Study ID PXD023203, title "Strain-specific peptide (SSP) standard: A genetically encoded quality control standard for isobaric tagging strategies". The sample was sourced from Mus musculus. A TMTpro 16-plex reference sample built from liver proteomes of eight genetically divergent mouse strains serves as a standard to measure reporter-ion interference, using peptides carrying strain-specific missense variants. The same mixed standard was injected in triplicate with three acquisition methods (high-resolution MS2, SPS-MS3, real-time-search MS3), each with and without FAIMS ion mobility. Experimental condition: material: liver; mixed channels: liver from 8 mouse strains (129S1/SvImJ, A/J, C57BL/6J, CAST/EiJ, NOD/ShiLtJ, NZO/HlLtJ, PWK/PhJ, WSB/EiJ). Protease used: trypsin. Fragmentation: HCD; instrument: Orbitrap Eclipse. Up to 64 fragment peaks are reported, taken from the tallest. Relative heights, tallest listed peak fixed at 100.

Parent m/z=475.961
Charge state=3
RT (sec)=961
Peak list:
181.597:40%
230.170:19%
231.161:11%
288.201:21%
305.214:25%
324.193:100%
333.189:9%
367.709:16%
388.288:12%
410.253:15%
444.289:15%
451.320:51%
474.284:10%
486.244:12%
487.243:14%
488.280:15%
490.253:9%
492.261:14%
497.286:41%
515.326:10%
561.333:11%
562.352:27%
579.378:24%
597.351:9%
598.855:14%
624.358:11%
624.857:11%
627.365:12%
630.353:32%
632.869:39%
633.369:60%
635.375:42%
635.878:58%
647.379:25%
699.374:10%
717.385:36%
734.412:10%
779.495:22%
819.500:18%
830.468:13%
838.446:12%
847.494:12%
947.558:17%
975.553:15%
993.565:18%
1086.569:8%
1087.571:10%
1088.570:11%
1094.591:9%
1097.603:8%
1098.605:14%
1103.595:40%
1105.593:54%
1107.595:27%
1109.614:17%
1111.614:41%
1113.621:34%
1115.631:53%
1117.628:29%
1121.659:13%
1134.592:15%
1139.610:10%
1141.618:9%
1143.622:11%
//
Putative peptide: (+304.21)-RADSLQK(+304.21), 99%
Modifications: a TMTpro tag on the N-terminus and a TMTpro tag on K7
Calculated mass: 1424.8597 Da
Share of listed intensity explained: 33%
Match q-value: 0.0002
Residues the ladder does not order: A2-D3
Ion assignments: [(451.320, "y1"), (579.378, "y2"), (779.495, "y4"), (231.161, "b1^2"), (647.379, "b3"), (324.193, "b3^2"), (734.412, "b4"), (367.709, "b4^2"), (847.494, "b5"), (975.553, "b6"), (488.280, "b6^2"), (562.352, "y2-NH3"), (515.326, "b2-NH3"), (630.353, "b3-NH3"), (717.385, "b4-NH3"), (830.468, "b5-NH3"), (819.500, "a5"), (947.558, "a6"), (305.214, "intact tag")]